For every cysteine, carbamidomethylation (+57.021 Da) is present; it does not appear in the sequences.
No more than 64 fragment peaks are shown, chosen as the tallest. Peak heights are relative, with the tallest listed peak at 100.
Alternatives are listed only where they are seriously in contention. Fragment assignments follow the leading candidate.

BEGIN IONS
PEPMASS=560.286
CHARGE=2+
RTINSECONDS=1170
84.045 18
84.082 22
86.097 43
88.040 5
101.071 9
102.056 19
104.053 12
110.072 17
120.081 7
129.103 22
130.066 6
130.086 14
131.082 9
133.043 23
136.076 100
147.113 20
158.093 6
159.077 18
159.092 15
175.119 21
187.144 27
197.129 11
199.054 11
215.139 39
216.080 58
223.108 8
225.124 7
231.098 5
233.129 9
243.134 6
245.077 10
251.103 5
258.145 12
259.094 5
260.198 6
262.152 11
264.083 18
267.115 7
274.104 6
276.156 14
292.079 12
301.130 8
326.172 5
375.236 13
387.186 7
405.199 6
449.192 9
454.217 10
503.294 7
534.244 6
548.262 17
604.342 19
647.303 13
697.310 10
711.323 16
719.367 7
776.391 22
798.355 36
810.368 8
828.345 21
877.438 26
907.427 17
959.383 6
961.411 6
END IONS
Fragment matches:
175.119  y1
262.152  y2
375.236  y3
503.294  y4
604.342  y5
719.367  y6
776.391  y7
877.438  y8
243.134  b2
158.093  y1-NH3
225.124  b2-H2O
326.172  b3-H2O
102.056  a1
215.139  a2
274.104  int TGD
387.186  int LTGD
84.045  Imm-E-H2O
86.097  Imm-L/I
88.040  Imm-D
101.071  Imm-Q
Top hit: ELTGDTQLSR
Certainty: near certain
Alternatives: none found
Modified residues: none
Calculated monoisotopic mass: 1118.5568 Da
Share of listed intensity explained: 30%
Bonds covered: 8 of 9
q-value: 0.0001
Observed mass: 1118.557 Da
Order not fixed by the main ion series: E1-L2
Probable co-eluting peptide: TGYSYVNCR (2+), giving b2 159.077, y3 449.192, y4 548.262, y5 711.323, y6 798.355

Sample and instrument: The peptides come from proteins digested with trypsin. Fragmentation mode: HCD.